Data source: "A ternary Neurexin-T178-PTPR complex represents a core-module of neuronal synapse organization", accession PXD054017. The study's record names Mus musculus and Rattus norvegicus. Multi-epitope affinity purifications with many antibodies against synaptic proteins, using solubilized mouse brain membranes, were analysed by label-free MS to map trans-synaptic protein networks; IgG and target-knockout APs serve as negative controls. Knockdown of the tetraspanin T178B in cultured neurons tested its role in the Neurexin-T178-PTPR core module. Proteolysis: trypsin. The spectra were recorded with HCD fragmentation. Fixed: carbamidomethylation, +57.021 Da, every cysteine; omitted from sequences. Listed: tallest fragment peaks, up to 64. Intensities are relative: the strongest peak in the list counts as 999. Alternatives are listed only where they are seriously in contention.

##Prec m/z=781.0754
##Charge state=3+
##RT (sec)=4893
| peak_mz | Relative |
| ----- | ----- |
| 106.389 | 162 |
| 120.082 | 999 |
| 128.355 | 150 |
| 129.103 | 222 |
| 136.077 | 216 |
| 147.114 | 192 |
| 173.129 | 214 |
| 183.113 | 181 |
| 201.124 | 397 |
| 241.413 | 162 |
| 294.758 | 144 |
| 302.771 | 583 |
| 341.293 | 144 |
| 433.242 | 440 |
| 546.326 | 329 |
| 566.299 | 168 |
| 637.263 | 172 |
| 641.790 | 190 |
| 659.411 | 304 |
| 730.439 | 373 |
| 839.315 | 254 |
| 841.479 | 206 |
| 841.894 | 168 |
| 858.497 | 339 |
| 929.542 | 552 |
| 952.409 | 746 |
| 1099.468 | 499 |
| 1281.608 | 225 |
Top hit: [Formyl]-DGADIHSDLFISIAQAILGGTAK - possible
Precursor neutral mass: 2340.204 Da
Labelled peaks: F immonium (120.082) | y1-H2O (129.103) | y1 (147.114) | y2-NH3 (201.124) | y5 (433.242) | y6 (546.326) | b6 (637.263) | y7 (659.411) | y8 (730.439) | b8 (839.315) | y9-NH3 (841.479) | b16++ (841.894) | y9 (858.497) | y10 (929.542) | b9 (952.409) | b10 (1099.468)